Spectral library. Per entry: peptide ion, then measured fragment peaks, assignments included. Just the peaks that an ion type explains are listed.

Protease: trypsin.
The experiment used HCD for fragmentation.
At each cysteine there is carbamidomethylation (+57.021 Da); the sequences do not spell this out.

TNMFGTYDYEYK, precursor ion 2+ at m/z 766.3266
188.1035 7 a2
199.0723 8 b2-NH3
216.0982 100 b2
265.1196 4 int(TY)
279.0983 5 int(YD)
293.1149 6 int(YE)
310.1778 17 y2
330.1128 11 b3-NH3
347.1383 18 b3
408.1423 4 int(DYE)
421.2077 7 y3-H2O
437.1691 5 int(GTYD)
439.2193 11 y3
602.2855 15 y4
717.3149 11 y5
880.3706 11 y6
981.4249 8 y7
1020.4250 5 y8-H2O
1038.4449 45 y8
1167.5221 4 y9-H2O
1185.5128 27 y9
1316.5485 10 y10
ID confidence: very high, 99%

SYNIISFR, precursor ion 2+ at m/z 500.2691
120.0810 43 imm. F
136.0760 54 imm. Y
173.1291 8 int(IS-CO)
175.1197 23 y1
183.1133 5 int(IS-H2O)
200.1407 19 int(NI-CO)
201.1244 8 int(IS)
223.1084 100 a2
228.1353 6 int(NI)
251.1031 15 b2
278.1140 7 int(YN)
305.1603 4 y2-NH3
322.1886 6 y2
365.1461 13 b3
392.1939 4 y3-NH3
409.2204 28 y3
478.2303 5 b4
522.3054 46 y4
635.3903 23 y5
732.4088 7 y6-NH3
749.4332 62 y6
ID confidence: very high, 99%

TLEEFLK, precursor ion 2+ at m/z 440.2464
120.0810 17 imm. F
129.1024 9 y1-H2O
130.0870 5 y1-NH3
147.1132 15 y1
187.1444 100 a2
215.1397 9 b2
243.1357 4 int(LE)
259.0939 11 int(EE)
260.1979 14 y2
388.1505 7 int(EEF-H2O)
406.1631 12 int(EEF)
407.2670 8 y3
536.3083 10 y4
647.3402 5 y5-H2O
665.3523 33 y5
778.4423 7 y6
ID confidence: very high, 99%

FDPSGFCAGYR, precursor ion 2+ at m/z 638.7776
136.0757 13 imm. Y
157.0975 23 int(PS-CO)
158.0916 11 y1-NH3
167.0823 5 int(PS-H2O)
175.1198 9 y1
185.0921 23 int(PS)
224.1038 5 int(PSG-H2O)
235.1087 23 a2
242.1142 8 int(PSG)
263.1039 16 b2
389.1827 4 int(PSGF)
395.2043 11 y3
429.1779 5 b4-H2O
466.2407 14 y4
498.7244 4 y9-H2O++
507.7279 65 y9++
565.2367 3 y10++
626.2730 27 y5
773.3420 15 y6
830.3624 60 y7
899.3798 5 y8-H2O
917.3946 100 y8
1014.4474 59 y9
ID confidence: very high, 99%

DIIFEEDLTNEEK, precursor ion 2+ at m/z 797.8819
201.1237 100 a2
229.1189 70 b2
233.1649 22 int(IF-CO)
244.0933 5 int(NE)
249.1240 7 int(FE-CO)
258.1453 6 y2-H2O
261.1594 11 int(IF)
276.1560 7 y2
277.1207 12 int(FE)
342.2034 27 b3
373.1335 4 int(NEE)
374.1223 3 int(EED)
387.1884 5 y3-H2O
390.2019 5 int(IFE)
405.2004 4 y3
406.1645 3 int(FEE)
489.2697 4 b4
502.2167 3 y4-NH3
519.2416 14 y4
521.1895 5 int(FEED)
603.2659 3 y5-NH3
620.2901 22 y5
733.3752 14 y6
830.3901 3 y7-H2O
848.4062 18 y7
959.4382 5 y8-H2O
977.4464 29 y8
1088.4708 9 y9-H2O
1106.4866 36 y9
1235.5404 3 y10-H2O
1253.5581 55 y10
1366.6322 13 y11
ID confidence: very high, 99%